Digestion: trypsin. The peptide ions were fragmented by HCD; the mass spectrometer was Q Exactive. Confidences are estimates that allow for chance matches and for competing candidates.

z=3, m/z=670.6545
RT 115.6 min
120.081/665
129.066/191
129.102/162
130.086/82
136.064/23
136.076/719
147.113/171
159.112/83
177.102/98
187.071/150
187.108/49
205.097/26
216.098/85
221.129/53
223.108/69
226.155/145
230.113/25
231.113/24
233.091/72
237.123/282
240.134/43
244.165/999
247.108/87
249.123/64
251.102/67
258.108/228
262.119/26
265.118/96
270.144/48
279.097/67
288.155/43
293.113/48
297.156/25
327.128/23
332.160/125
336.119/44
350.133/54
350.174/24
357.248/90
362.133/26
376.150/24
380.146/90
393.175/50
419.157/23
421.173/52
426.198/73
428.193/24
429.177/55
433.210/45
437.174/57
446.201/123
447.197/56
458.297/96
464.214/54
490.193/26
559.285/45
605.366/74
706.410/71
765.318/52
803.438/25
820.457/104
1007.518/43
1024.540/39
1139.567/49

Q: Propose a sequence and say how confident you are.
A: AGEYSVTYDGFNTFTIPK
Estimated confidence: 0.99

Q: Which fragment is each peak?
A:
244.165	y2
136.076	imm(Y)
120.081	imm(F)
237.123	internal TY-28
258.108	b3
129.066	b2
147.113	y1
129.102	y1-18
187.071	internal GE
226.155	y2-18
820.457	y7
177.102	internal GF-28
265.118	internal TY
458.297	y4
357.248	y3
380.146	internal EYS
247.108	internal TY-18
216.098	internal NT
159.112	internal SV-28
130.086	y1-17
605.366	y5
233.091	internal YS-18
706.410	y6
223.108	internal YS-28
279.097	internal YD
251.102	internal YS
249.123	internal TF
464.214	internal NTFT
350.133	internal GEY
221.129	internal TF-28
421.173	b4
393.175	a4
1139.567	y10
187.108	internal SV
270.144	internal SVT-18
293.113	internal EY
336.119	internal YDG
1007.518	y9-17
288.155	internal SVT
1024.540	y9
490.193	b5-18
262.119	internal FN
205.097	internal GF
362.133	internal EYS-18
803.438	y7-17
230.113	a3
231.113	internal TF-18

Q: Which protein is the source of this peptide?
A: Major urinary protein 11 (Mup11, P04938), residues 96 to 113; it is shared, with other genes numbering 16.

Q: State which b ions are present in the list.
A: b2, b3 and b4.